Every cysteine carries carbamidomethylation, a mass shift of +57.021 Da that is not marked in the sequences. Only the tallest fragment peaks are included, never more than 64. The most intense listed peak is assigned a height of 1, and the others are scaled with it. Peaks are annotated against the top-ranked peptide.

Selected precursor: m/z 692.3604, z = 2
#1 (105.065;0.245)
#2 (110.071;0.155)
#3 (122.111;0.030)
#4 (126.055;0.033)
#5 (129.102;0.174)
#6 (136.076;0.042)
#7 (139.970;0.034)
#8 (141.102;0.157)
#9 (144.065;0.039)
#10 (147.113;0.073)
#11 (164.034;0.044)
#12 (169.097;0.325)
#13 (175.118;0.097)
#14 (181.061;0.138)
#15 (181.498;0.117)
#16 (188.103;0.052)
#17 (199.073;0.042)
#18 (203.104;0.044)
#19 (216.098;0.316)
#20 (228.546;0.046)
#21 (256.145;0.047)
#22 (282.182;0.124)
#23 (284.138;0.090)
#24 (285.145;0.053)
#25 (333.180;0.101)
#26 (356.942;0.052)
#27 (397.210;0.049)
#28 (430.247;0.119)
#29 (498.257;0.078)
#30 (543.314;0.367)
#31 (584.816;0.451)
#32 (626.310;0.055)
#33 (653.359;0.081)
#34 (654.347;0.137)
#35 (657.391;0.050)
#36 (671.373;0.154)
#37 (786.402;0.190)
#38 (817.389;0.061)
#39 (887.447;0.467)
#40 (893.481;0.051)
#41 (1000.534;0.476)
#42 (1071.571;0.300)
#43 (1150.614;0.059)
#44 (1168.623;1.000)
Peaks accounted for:
147.11 → y1
333.18 → y3
543.31 → y5
671.37 → y6
786.40 → y7
887.45 → y8
1000.53 → y9
1071.57 → y10
1168.62 → y11
584.82 → y11^2
216.10 → b2
129.10 → y1-18
653.36 → y6-18
654.35 → y6-17
1150.61 → y11-18
199.07 → b2-17
188.10 → a2
141.10 → internal-PA-28
169.10 → internal-PA
282.18 → internal-PAL
397.21 → internal-PLGE
498.26 → internal-PALTD
Top hit: SQPALTDQPLGEK
How sure: high, 99%
Alternatives: none close
Monoisotopic mass: 1382.7042 Da | Bonds covered: 9 of 12 | Protein: Transmembrane protein (TGME49_207920, S8FF48) | Position in protein: 709-721 | Species: Toxoplasma gondii | Neutral mass: 1382.706 Da

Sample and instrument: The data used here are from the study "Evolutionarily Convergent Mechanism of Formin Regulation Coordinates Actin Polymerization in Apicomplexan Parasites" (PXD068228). Sample from Toxoplasma gondii ME49. Recorded for this sample: strain: ME49; extract: in-gel tryptic digest. Proteolysis was carried out with trypsin. The mass spectrometer used for acquisition was Orbitrap Eclipse.